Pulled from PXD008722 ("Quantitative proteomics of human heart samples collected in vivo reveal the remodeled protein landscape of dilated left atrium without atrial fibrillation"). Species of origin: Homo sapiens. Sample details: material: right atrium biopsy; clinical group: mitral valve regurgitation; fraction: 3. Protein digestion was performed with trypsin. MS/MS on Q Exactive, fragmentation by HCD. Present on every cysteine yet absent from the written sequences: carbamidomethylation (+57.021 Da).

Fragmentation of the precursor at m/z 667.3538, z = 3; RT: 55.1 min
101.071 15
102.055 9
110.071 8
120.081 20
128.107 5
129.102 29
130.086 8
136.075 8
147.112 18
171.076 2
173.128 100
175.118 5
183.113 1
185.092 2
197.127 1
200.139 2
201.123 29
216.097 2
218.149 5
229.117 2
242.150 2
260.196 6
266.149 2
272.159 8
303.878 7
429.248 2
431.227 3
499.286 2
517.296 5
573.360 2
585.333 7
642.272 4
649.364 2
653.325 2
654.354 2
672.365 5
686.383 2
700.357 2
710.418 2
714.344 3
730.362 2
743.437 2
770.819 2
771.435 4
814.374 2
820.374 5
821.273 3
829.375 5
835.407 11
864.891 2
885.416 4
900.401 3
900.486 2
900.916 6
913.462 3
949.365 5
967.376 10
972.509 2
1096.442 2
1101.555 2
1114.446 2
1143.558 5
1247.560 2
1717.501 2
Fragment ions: 147.11 = y1; 218.15 = y2; 573.36 = y5; 710.42 = y6; 429.25 = y7(2+); 972.51 = y8; 585.33 = b5; 672.37 = b6; 771.44 = b7; 900.49 = b8; 1143.56 = b10; 714.34 = b12(2+); 835.41 = b14(2+); 129.10 = y1-H2O; 130.09 = y1-NH3; 200.14 = y2-H2O; 201.12 = y2-NH3; 654.35 = b6-H2O; 743.44 = a7; 101.07 = Imm-Q; 102.06 = Imm-E; 110.07 = Imm-H; 120.08 = Imm-F
Candidates, best first: {"SRLLDSVEQDFHLEIAK": 0.99}
Modified residues: none
Chemical formula: C88H142N24O29
Bond coverage: 11 of 16
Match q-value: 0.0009
Organism: Homo sapiens
Neutral mass: 1999.040 Da